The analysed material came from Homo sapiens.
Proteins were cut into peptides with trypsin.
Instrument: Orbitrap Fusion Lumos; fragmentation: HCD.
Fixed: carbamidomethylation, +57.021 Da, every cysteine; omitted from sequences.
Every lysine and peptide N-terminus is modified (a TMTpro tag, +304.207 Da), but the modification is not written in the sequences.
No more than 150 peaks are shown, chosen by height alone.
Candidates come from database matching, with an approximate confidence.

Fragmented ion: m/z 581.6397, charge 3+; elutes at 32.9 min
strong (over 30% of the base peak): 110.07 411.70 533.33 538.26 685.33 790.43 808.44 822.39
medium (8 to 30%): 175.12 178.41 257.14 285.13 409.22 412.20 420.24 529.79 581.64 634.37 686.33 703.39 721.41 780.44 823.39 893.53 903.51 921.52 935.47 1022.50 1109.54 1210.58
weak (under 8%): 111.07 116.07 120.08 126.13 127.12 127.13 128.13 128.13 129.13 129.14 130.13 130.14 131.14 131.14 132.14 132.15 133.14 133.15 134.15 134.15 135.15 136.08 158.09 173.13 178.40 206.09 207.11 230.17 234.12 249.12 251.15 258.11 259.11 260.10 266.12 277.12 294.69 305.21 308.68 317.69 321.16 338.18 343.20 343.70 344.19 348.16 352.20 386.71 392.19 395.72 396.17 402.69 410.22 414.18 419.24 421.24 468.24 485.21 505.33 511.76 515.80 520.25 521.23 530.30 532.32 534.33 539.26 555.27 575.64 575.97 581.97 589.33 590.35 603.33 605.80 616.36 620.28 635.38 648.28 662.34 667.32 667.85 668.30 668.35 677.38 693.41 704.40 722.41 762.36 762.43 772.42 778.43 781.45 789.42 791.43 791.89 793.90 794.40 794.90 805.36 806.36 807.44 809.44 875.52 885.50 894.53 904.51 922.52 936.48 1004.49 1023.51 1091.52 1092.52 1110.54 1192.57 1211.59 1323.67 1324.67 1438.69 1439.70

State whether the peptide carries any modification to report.
No modification to report.

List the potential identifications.
DITSSIHFEAYR
Confidence: 0.99
Not ruled out: n/a

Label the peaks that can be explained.
H immonium (110.07), H immonium+i (111.07), F immonium (120.08), reporter (126.13), reporter (127.12), reporter (127.13), reporter (128.13), reporter (128.13), reporter (129.13), reporter (129.14), reporter (130.13), reporter (130.14), reporter (131.14), reporter (131.14), reporter (132.14), reporter (132.15), reporter (133.14), reporter (133.15), reporter (134.15), reporter (134.15), reporter (135.15), Y immonium (136.08), y1-17 (158.09), y1 (175.12), internal FE-28 (249.12), internal IH (251.15), internal HF-28 (257.14), internal FE-18 (259.11), internal FE (277.12), internal HF (285.13), whole tag (305.21), y2-17 (321.16), y2 (338.18), internal FEA (348.16), y3-17 (392.19), internal HFE-18 (396.17), y6-18(2+) (402.69), y3 (409.22), y3+i (410.22), y6(2+) (411.70), y6(2+)+i (412.20), internal HFE (414.18), b1 (420.24), b1+i (421.24), y7(2+) (468.24), internal HFEA (485.21), a2 (505.33), y8(2+) (511.76), y4-18 (520.25), y4-17 (521.23), b7(2+) (529.79), b7(2+)+i (530.30), b2 (533.33), b2+i (534.33), y4 (538.26), y4+i (539.26), y9(2+) (555.27), precursor-18(3+) (575.64), precursor-18(3+)+i (575.97), precursor(3+) (581.64), precursor(3+)+i (581.97), b8(2+) (603.33), y10(2+) (605.80), b3-18 (616.36), b3 (634.37), b3+i (635.38), y11(2+) (662.34), y5-18 (667.32), b9(2+) (667.85), y5-17 (668.30), b9(2+)+i (668.35), y5 (685.33), y5+i (686.33), a4 (693.41), b4-18 (703.39), b4-18+i (704.40), b4 (721.41), b4+i (722.41), a5 (780.44), a5+i (781.45), b5-18 (790.43), b5-18+i (791.43), y6-17 (805.36), y6-17+i (806.36), b5 (808.44), b5+i (809.44), y6 (822.39), y6+i (823.39), a6 (893.53), a6+i (894.53), b6-18 (903.51), b6-18+i (904.51), b6 (921.52), b6+i (922.52), y7 (935.47), y7+i (936.48), y8-18 (1004.49), y8 (1022.50), y8+i (1023.51), y9-18 (1091.52), y9 (1109.54), y9+i (1110.54), y10-18 (1192.57), y10 (1210.58), y10+i (1211.59), y11 (1323.67), y11+i (1324.67)

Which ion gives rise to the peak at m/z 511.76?
Ion y8(2+) is the peak at m/z 511.76: the last 8 residues (SIHFEAYR), charge 2+.

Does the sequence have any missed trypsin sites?
The peptide contains none.

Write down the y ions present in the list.
y1, y2, y3, y4, y5, y6, y7, y8, y9, y10 and y11.